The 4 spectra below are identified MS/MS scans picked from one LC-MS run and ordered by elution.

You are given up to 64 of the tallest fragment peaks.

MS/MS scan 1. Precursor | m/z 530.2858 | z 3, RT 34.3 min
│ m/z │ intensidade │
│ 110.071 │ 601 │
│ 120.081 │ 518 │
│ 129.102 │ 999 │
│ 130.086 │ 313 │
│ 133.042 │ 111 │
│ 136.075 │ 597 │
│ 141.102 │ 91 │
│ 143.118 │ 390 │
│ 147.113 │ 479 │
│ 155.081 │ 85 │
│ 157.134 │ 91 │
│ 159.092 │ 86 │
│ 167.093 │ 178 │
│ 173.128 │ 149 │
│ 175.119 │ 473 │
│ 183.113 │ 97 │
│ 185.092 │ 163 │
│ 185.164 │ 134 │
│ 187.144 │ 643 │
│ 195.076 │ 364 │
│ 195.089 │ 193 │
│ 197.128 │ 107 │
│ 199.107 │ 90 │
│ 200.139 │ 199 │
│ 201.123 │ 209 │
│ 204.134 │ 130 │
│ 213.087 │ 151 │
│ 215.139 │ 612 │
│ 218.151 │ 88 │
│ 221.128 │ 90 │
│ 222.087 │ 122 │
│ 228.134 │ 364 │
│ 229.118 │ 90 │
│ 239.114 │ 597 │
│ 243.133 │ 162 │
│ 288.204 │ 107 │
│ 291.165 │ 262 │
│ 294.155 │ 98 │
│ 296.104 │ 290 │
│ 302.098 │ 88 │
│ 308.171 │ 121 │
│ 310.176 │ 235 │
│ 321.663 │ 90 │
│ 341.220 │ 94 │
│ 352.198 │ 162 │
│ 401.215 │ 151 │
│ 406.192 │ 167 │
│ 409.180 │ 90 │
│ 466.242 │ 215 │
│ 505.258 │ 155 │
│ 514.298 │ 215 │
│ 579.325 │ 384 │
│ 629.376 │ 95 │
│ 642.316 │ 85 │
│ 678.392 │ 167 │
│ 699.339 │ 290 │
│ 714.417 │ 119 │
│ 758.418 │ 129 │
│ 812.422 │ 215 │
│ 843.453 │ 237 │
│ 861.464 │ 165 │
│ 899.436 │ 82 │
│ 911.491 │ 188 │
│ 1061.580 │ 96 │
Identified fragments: 129.102 [y1-H2O], 130.086 [y1-NH3], 147.113 [y1], 200.139 [y2-H2O], 201.123 [y2-NH3], 215.139 [a2], 218.151 [y2], 243.133 [b2], 579.325 [y11-NH3^2], 843.453 [y8-H2O], 861.464 [y8], 1061.580 [y10]
Candidate peptides:
1. LEGDLSLADKEVTAK (prob. 0.90)
Order taken from the database: L1-E2, G3-L5, S6-L7, A8-T13

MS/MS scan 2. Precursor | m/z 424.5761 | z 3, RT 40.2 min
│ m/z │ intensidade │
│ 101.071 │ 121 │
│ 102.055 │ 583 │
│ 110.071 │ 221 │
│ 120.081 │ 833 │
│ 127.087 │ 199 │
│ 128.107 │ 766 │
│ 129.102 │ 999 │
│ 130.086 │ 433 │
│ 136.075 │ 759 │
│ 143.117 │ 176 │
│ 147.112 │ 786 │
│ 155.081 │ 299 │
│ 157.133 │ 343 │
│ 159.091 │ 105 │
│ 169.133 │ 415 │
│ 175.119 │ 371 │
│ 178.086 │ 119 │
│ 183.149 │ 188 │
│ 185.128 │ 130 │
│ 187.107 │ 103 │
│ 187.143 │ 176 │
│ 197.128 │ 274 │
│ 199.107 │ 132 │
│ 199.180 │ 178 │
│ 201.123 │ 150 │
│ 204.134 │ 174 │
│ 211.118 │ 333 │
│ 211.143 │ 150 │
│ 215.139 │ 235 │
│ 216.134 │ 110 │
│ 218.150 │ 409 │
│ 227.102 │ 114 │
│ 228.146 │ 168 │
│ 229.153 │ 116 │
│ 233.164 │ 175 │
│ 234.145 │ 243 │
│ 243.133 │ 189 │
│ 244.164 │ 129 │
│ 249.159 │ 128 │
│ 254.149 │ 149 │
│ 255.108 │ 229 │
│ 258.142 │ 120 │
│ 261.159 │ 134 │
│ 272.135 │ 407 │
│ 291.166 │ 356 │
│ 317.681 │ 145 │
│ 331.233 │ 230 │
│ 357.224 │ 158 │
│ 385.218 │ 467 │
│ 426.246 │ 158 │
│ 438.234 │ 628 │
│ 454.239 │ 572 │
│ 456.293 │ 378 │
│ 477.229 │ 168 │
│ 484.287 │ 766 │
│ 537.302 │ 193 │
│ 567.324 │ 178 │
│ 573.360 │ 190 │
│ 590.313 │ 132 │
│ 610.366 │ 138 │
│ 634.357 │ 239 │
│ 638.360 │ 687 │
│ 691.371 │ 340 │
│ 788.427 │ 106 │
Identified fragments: 120.081 [imm(F)], 129.102 [y1-H2O], 130.086 [y1-NH3], 147.112 [y1], 216.134 [y2-H2O], 234.145 [y2], 254.149 [VPG internal], 255.108 [b2-NH3], 272.135 [b2], 291.166 [y3], 317.681 [y6^2], 357.224 [a3], 385.218 [b3], 438.234 [y4], 456.293 [a4], 484.287 [b4], 537.302 [y5], 610.366 [a6], 634.357 [y6], 638.360 [b6], 691.371 [y7], 788.427 [y8]
Candidate peptides:
1. DRLVPGPVFGSK (prob. 0.99)
Order taken from the database: D1-R2
Probably mixed in: ARPELEELLAK (3+, m/z 423.58): 218.150 [y2], 228.146 [b2], 331.233 [y3], 454.239 [b4], 567.324 [b5], 573.360 [y5]

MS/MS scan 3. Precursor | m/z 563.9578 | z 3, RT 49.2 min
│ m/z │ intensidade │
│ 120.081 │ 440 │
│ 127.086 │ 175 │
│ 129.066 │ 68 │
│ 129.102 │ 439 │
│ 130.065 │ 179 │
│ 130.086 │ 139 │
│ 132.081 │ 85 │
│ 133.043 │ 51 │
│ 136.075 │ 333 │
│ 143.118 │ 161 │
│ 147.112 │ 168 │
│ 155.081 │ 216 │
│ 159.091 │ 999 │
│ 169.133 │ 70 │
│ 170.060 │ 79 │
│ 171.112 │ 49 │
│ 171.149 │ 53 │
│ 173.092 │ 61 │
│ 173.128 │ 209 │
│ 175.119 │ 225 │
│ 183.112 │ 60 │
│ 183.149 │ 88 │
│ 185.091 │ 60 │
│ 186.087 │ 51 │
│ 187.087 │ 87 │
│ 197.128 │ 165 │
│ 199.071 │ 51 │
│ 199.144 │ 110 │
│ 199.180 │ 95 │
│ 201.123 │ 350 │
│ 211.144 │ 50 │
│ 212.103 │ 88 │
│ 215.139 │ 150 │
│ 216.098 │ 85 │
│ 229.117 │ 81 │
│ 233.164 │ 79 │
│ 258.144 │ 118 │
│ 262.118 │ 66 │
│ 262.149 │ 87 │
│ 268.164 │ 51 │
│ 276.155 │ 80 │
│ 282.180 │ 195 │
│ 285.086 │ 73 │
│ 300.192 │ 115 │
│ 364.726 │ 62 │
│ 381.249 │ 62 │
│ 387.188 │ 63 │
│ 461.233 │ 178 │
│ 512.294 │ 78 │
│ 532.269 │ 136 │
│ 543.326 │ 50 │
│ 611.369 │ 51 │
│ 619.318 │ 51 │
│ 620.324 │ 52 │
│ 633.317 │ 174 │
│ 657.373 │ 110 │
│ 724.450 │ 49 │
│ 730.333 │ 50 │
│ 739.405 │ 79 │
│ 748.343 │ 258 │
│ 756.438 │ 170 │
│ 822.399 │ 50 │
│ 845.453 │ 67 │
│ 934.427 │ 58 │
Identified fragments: 120.081 [imm(F)], 127.086 [a2], 129.066 [AG internal], 129.102 [y1-H2O], 130.086 [y1-NH3], 147.112 [y1], 155.081 [b2], 159.091 [imm(W)], 173.092 [TA internal], 183.149 [PI-CO internal], 186.087 [GQ internal], 211.144 [PI internal], 258.144 [y2-H2O], 262.118 [FN internal], 268.164 [b3], 276.155 [y2], 387.188 [y3-NH3], 461.233 [y4], 532.269 [y5], 543.326 [b5], 633.317 [y6], 657.373 [b6], 730.333 [y7-H2O], 739.405 [b7-NH3], 748.343 [y7], 756.438 [b7], 934.427 [y8]
Candidate peptides:
1. GPIKFNVWDTAGQEK (prob. 0.99)
Order taken from the database: G1-P2, K4-F5, G12-Q13

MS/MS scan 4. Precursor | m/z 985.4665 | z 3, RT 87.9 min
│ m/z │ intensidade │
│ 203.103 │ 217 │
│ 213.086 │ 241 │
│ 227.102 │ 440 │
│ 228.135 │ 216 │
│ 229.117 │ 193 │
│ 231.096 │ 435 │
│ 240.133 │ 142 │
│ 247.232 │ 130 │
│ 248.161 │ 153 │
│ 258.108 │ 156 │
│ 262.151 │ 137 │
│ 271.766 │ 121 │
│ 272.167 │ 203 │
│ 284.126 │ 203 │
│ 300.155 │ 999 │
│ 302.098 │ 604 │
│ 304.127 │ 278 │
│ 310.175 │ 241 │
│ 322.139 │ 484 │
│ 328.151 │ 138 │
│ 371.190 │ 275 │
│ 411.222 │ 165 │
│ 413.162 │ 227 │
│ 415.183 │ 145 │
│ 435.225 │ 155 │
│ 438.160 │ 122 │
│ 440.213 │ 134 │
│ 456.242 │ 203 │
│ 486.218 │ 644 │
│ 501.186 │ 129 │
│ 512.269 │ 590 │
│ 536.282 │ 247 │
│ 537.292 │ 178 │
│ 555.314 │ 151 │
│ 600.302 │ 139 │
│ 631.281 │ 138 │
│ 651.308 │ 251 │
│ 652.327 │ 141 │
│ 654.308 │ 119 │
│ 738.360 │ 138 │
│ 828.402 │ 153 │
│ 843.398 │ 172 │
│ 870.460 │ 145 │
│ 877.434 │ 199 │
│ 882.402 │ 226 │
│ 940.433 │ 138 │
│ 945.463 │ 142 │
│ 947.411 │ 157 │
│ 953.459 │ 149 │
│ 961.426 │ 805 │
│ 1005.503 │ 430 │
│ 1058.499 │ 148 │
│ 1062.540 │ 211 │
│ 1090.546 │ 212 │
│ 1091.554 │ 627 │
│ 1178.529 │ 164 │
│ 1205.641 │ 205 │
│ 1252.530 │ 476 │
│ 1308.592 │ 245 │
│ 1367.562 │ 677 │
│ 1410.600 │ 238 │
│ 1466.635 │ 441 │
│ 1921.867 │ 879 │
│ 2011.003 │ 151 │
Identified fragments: 300.155 [b3], 302.098 [DAD internal], 304.127 [YSA-H2O internal], 310.175 [y2], 322.139 [YSA internal], 328.151 [PTE internal], 371.190 [b4], 411.222 [y3], 415.183 [LDAD internal], 435.225 [IYSA internal], 456.242 [PTEK internal], 486.218 [b5], 512.269 [y4], 555.314 [PTEKV internal], 961.426 [y16^2], 1178.529 [y20^2], 1252.530 [y10], 1367.562 [y11], 1466.635 [y12], 1921.867 [y16]
Candidate peptides:
1. ALDADIYSAIPTEKVDGTC[Carbamidomethyl]C[Carbamidomethyl]YVTTYK (prob. 0.90)
Order taken from the database: A1-D3, Y7-I10, P11-K14, G17-V22, Y25-K26

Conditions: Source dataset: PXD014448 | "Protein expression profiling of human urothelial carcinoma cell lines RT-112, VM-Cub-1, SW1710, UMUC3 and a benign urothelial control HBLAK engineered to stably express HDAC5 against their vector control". Species sampled: Homo sapiens. The study examines how stable lentiviral overexpression of HDAC5 changes the proteome of four urothelial carcinoma cell lines (RT112, VM-Cub-1, SW1710, UM-UC-3), each compared with its vector-only control. A benign immortalized urothelial cell line (HBLAK) with vector only was included as a non-cancerous reference. Sample conditions: strain: UM-UC-3; material: cultured cells; genotype: HDAC5 overexpression (lentiviral); health: urothelial carcinoma; medium: DMEM GlutaMAX with 10% fetal calf serum. Digested with trypsin. Instrument: Q Exactive (fragmentation by HCD).